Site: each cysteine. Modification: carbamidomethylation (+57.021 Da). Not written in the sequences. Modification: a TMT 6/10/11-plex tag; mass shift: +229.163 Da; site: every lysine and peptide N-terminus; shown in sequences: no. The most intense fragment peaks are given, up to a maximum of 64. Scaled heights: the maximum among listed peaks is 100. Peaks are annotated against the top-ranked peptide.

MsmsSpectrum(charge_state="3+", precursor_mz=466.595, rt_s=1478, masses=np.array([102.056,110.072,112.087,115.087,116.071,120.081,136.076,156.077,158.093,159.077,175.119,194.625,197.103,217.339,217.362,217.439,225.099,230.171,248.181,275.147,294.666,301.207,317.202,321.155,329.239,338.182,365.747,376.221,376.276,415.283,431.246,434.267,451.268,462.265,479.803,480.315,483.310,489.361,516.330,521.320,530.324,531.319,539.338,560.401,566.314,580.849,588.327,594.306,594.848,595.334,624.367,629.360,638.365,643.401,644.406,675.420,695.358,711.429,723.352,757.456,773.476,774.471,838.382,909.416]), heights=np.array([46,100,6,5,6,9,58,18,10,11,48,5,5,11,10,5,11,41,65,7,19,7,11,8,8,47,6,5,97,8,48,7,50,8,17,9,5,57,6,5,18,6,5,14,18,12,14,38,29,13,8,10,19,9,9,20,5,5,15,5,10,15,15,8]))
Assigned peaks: 376.276 = y1, 489.361 = y2, 560.401 = y3, 675.420 = y4, 317.202 = b1, 431.246 = b2, 594.306 = b3, 723.352 = b4, 838.382 = b5, 909.416 = b6, 566.314 = a3, 695.358 = a4, 102.056 = imm E, 136.076 = imm Y, 230.171 = tag ion
ID: SNYEN(deam)ALK (confidence 0.99)
Modified residues: deamidation on N5
Molecular formula: C56[13C]8H102N12[15N]2O20
Intensity explained: 40%
Bonds covered: 7 of 7
Protein match: Tetraspanin (Tspan6, A0A8I6A7Q5)
Protein positions: 124-131
Organism: Rattus norvegicus
Stretches of unproven order: none

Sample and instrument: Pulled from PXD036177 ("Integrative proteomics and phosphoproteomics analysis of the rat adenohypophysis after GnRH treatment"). Species of origin: Rattus norvegicus. Conditions of this sample: material: adenohypophysis; multiplexed conditions: negative control and GnRH (gonadorelin) treated. Peptides were generated by digestion with trypsin. For these measurements the instrument was Q Exactive HF and fragmentation was done by HCD.